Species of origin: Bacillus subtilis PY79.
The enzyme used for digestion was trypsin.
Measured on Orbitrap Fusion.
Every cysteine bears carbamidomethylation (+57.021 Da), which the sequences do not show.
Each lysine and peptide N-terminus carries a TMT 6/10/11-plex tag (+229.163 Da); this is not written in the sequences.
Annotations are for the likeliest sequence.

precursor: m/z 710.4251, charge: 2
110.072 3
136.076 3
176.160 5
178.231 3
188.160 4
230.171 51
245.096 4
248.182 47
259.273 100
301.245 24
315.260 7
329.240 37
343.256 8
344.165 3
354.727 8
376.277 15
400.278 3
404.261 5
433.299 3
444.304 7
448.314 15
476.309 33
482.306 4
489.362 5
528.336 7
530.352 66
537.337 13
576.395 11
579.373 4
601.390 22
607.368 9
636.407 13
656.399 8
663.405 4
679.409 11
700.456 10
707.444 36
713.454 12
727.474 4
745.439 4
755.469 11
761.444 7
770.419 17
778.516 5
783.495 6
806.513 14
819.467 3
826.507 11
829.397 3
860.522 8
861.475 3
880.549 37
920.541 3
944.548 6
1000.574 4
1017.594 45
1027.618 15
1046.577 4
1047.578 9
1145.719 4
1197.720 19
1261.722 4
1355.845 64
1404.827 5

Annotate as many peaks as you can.
230.171 -> intact tag, 301.245 -> a1, 329.240 -> b1, 344.165 -> PM(+15.99)V internal, 376.277 -> y1, 433.299 -> y2, 448.314 -> a2, 476.309 -> b2, 530.352 -> y3, 601.390 -> y4, 656.399 -> b4-CH4SO, 700.456 -> y5, 755.469 -> b5-CH4SO, 783.495 -> y6-CH4SO, 819.467 -> b5, 826.507 -> b6-CH4SO, 880.549 -> y7-CH4SO, 944.548 -> y7, 1027.618 -> y8-CH4SO

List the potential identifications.
VFPM(+15.99)VAPGK - 0.99

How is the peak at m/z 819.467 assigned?
Ion: b5. m/z: 819.467. Corresponds to the first 5 residues (VFPMV), charge 1+.

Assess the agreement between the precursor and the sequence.
-0.3 ppm, based on a calculated m/z of 710.4253.